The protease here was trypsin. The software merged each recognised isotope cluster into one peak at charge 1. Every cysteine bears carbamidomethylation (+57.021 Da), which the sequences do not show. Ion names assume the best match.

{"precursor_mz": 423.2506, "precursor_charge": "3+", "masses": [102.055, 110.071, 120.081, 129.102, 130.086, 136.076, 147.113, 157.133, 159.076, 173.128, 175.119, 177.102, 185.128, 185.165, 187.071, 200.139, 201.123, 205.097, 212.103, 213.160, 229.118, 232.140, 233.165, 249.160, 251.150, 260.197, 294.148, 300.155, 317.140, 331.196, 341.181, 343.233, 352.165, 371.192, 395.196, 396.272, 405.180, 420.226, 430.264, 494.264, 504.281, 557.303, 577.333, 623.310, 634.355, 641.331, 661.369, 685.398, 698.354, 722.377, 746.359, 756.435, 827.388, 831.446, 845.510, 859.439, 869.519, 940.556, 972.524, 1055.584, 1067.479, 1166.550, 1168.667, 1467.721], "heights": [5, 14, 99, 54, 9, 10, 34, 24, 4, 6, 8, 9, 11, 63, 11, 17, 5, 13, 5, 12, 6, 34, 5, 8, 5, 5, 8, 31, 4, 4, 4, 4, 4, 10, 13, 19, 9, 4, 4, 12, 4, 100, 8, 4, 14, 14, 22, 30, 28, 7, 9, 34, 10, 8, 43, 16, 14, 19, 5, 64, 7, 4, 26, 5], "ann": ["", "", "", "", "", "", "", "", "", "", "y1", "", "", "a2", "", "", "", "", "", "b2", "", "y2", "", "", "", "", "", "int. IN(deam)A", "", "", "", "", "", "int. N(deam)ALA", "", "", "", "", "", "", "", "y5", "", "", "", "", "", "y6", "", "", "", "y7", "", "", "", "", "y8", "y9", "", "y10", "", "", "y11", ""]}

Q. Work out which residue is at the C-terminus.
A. That is arginine (R).

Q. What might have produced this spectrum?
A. VIN(deam)ALAKPIDGR (99%)

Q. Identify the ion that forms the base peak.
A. m/z 557.303 corresponds to y5, i.e. the last 5 residues (PIDGR), charge 1+.

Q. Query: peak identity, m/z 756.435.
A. At m/z 756.435: y7, corresponding to the last 7 residues (AKPIDGR), charge 1+.

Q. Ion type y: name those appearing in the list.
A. y1, y2, y5, y6, y7, y8, y9, y10 and y11.

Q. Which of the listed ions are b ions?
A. b2.